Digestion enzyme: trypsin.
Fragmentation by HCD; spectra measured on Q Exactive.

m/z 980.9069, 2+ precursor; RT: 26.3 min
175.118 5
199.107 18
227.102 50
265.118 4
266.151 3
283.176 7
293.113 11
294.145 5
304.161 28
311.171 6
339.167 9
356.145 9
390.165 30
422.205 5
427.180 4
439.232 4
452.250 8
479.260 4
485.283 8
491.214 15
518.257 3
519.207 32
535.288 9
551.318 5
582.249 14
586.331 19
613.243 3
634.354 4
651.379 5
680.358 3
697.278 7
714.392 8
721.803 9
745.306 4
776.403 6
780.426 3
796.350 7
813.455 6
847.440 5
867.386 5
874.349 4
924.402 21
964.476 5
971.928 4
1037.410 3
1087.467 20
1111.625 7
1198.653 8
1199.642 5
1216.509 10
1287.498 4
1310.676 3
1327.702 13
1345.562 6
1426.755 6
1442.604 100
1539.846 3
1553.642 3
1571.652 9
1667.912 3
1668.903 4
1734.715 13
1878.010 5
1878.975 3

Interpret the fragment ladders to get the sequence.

The 2+ precursor ion, m/z 980.9069, has neutral mass 1959.799 Da.

For the y series, read from the C-terminus and start from water plus a proton (19.018):
y1 175.118: +156.100 = R
y2 304.161: +129.043 = E
y4 582.249: +278.088 = tentatively D + Y, or M + M(+15.99), order unknown
y5 697.278: +115.029 = D
y6 796.350: +99.072 = V
y7 867.386: +71.036 = A
y8 924.402: +57.016 = G
y9 1087.467: +163.065 = Y
y10 1216.509: +129.042 = E
y11 1345.562: +129.053 = E
y12 1442.604: +97.042 = P
y13 1571.652: +129.048 = E
y14 1734.715: +163.063 = Y
From the final y ion to the whole peptide (MH+): 226.09 = tentatively E + P, order unknown

We read the b series from the N-terminus, starting from a proton (1.007):
b2 227.102: +226.095 = tentatively E + P, order unknown
b3 390.165: +163.063 = Y
b4 519.207: +129.042 = E
b6 745.306: +226.099 = tentatively E + P, order unknown
b7 874.349: +129.043 = E
b8 1037.410: +163.061 = Y

Result: [gap 226.095]YEPEEYGAVD[gap 278.088]ER, incomplete where a mass is shown.

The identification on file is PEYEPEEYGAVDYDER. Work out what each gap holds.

The gap of 226.095 is PE, calculated 226.095.
The gap of 278.088 is YD, calculated 278.090.
The whole peptide comes to 1959.801 Da, against 1959.799 measured.

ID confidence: secure, 99%
Fragment assignments: 175.118 y1 | 199.107 a2 | 227.102 b2 | 265.118 int EY-CO | 293.113 int EY | 304.161 y2 | 356.145 int EPE | 390.165 b3 | 491.214 a4 | 519.207 b4 | 582.249 y4 | 697.278 y5 | 721.803 y12^2 | 745.306 b6 | 796.350 y6 | 867.386 y7 | 874.349 b7 | 924.402 y8 | 1037.410 b8 | 1087.467 y9 | 1216.509 y10 | 1345.562 y11 | 1442.604 y12 | 1553.642 y13-H2O | 1571.652 y13 | 1734.715 y14